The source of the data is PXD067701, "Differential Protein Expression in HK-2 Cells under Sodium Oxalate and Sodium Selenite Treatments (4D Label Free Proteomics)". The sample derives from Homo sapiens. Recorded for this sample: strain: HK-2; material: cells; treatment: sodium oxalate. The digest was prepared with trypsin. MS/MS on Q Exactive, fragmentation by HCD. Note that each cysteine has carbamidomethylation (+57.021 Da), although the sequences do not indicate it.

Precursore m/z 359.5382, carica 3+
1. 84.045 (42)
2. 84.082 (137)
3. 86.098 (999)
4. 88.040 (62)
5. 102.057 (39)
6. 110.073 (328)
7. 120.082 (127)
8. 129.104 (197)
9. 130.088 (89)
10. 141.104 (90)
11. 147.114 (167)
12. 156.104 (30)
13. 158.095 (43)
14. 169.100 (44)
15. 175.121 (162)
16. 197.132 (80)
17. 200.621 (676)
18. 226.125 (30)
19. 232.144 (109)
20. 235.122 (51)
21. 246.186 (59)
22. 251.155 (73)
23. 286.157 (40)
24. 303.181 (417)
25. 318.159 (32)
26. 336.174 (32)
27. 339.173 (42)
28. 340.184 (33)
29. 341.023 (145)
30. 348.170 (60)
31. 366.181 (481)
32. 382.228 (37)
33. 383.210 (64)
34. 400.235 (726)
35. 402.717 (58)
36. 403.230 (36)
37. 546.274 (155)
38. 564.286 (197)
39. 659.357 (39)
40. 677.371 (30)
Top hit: DLHPTLPAGR [high, 99%]
Formula: C47H77N15O14; Mass error: +14.2 ppm; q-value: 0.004; Protein: Cell cycle control protein 50A (TMEM30A, Q9NV96); Residues: 281-290; Taxon: Homo sapiens
Fragment annotation:
1. 84.045 (42) "?"
2. 84.082 (137) "?"
3. 86.098 (999) "immonium L/I"
4. 88.040 (62) "a1+"
5. 102.057 (39) "?"
6. 110.073 (328) "immonium H"
7. 120.082 (127) "?"
8. 129.104 (197) "?"
9. 130.088 (89) "?"
10. 141.104 (90) "int(PA-CO)"
11. 147.114 (167) "?"
12. 156.104 (30) "?"
13. 158.095 (43) "y1-NH3+"
14. 169.100 (44) "int(PA)"
15. 175.121 (162) "y1+"
16. 197.132 (80) "?"
17. 200.621 (676) "y4++"
18. 226.125 (30) "?"
19. 232.144 (109) "y2+"
20. 235.122 (51) "int(HP)"
21. 246.186 (59) "?"
22. 251.155 (73) "int(LH)"
23. 286.157 (40) "y3-NH3+"
24. 303.181 (417) "y3+"
25. 318.159 (32) "?"
26. 336.174 (32) "?"
27. 339.173 (42) "?"
28. 340.184 (33) "?"
29. 341.023 (145) "?"
30. 348.170 (60) "b3-H2O+"
31. 366.181 (481) "b3+"
32. 382.228 (37) "?"
33. 383.210 (64) "y4-NH3+"
34. 400.235 (726) "y4+"
35. 402.717 (58) "?"
36. 403.230 (36) "?"
37. 546.274 (155) "b5-H2O+"
38. 564.286 (197) "b5+"
39. 659.357 (39) "b6-H2O+"
40. 677.371 (30) "b6+"